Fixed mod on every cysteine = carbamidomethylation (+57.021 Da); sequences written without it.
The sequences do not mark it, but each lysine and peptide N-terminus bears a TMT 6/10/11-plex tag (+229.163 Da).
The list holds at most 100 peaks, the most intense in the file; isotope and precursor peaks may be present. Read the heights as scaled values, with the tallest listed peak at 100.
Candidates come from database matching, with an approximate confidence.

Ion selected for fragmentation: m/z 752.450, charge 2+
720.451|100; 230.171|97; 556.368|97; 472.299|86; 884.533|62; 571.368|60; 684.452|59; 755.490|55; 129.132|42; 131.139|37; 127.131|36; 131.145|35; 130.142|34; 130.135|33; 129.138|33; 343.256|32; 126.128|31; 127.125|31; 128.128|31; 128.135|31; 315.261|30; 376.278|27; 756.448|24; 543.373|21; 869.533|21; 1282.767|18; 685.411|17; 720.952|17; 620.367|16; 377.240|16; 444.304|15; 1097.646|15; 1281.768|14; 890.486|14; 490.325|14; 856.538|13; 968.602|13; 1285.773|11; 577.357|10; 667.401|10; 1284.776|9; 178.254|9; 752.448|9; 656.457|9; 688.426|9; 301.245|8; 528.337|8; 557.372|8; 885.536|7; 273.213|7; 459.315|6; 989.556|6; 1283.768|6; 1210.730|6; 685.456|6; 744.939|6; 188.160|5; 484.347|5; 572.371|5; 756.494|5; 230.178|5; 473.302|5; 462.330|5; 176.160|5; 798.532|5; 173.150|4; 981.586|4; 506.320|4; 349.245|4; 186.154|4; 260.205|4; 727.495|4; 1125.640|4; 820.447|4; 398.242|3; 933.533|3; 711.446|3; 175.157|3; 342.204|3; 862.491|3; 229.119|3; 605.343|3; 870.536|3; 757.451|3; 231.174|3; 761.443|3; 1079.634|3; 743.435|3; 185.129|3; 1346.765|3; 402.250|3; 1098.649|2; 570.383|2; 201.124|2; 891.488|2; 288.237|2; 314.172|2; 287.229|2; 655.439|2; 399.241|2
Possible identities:
1. IEVLAEPM[Oxidation]K, 99%
Molecular formula: C62[13C]8H120N12[15N]2O19S
Calculated mass: 1502.8784 Da
Bonds covered: 8 of 8
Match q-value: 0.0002
Protein match: RNA-binding protein KhpB (khpB, B8G0L4)
Position in protein: 31-39
Residues whose order the peaks leave open: none
Identified fragments: y1 at 376.278, y3 at 620.367, y5 at 820.447, y6 at 933.533, b1 at 343.256, b2 at 472.299, b3 at 571.368, b4 at 684.452, b5 at 755.490, b6 at 884.533, b7 at 981.586, y2-64 at 459.315, y3-64 at 556.368, y4-64 at 685.411, y5-64 at 756.448, y6-64 at 869.533, y7-64 at 968.602, y8-64 at 1097.646, a1 at 315.261, a2 at 444.304, a3 at 543.373, a4 at 656.457, a5 at 727.495, a6 at 856.538, parent-64^2 at 720.451, parent^2 at 752.448, internal-LAE at 314.172, internal-EVL at 342.204, whole tag at 230.171, tag reporter at 126.128, tag reporter at 127.125, tag reporter at 127.131, tag reporter at 128.128, tag reporter at 128.135, tag reporter at 129.132, tag reporter at 129.138, tag reporter at 130.135, tag reporter at 130.142, tag reporter at 131.139, tag reporter at 131.145, whole tag 13C at 231.174, b2 13C at 473.302, y3-64 13C at 557.372, b3 13C at 572.371, b4 13C at 685.456, parent-64^2 13C at 720.952, b5 13C at 756.494, y5-64 13C at 757.451, y6-64 13C at 870.536, b6 13C at 885.536, y8-64 13C at 1098.649

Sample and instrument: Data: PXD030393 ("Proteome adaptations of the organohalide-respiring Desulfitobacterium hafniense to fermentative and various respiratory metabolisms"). Source organism: Desulfitobacterium hafniense DCB-2. Sample conditions: strain: DCB-2; material: cells; extract: OFF-Gel peptide fraction; fraction: 02. Proteolytic enzyme: trypsin. Tandem mass spectra were obtained on Orbitrap Fusion Lumos by means of HCD fragmentation.